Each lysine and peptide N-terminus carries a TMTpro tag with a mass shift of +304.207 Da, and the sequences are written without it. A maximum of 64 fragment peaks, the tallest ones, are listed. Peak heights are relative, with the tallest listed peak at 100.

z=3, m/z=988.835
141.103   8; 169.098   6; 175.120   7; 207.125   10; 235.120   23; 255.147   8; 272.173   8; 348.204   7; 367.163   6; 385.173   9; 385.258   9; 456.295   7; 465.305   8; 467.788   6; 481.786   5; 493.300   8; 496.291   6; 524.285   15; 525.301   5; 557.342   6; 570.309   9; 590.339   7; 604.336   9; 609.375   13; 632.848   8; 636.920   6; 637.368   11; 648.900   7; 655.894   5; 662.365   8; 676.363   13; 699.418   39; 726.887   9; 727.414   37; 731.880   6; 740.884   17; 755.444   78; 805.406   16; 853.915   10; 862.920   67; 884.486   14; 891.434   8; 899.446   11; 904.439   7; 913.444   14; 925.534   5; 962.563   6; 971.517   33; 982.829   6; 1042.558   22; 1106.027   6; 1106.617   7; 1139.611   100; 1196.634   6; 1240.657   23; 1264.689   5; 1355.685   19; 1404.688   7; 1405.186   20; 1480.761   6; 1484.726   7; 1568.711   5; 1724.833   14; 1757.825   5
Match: RASETLSGTGSEEDTPASEPTTALPR (prob. 0.99)
Modifications: only the fixed ones
Formula: C116[13C]7H203N33[15N]2O49
Calculated mass: 2963.4644 Da
Intensity explained: 67%
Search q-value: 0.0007
Protein: Tau-tubulin kinase 1 (Ttbk1, Q6PCN3)
Residues: 1112-1137
Taxon: Mus musculus
Residues whose order the peaks leave open: R1-L6, P20-T21
Peaks accounted for: [(175.120, "y1"), (272.173, "y2"), (385.258, "y3"), (456.295, "y4"), (557.342, "y5"), (755.444, "y7"), (884.486, "y8"), (971.517, "y9"), (1042.558, "y10"), (1139.611, "y11"), (570.309, "y11 2+"), (1240.657, "y12"), (1355.685, "y13"), (1484.726, "y14"), (1757.825, "y17"), (962.563, "b6"), (481.786, "b6 2+"), (525.301, "b7 2+"), (1106.617, "b8"), (604.336, "b9 2+"), (1264.689, "b10"), (632.848, "b10 2+"), (676.363, "b11 2+"), (1480.761, "b12"), (740.884, "b12 2+"), (805.406, "b13 2+"), (1724.833, "b14"), (862.920, "b14 2+"), (913.444, "b15 2+"), (255.147, "y2-NH3"), (731.880, "b12-H2O 2+"), (853.915, "b14-H2O 2+"), (904.439, "b15-H2O 2+"), (982.829, "precursor-H2O 3+"), (141.103, "internal PA-CO"), (169.098, "internal PA"), (385.173, "internal DTPA")]

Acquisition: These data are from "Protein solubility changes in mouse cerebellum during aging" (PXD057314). Sample from Mus musculus. Experimental condition: run type: fraction series; material: cerebellum; fraction: 30. The proteins had been digested by trypsin. Instrument: Orbitrap Exploris 480; fragmentation: HCD.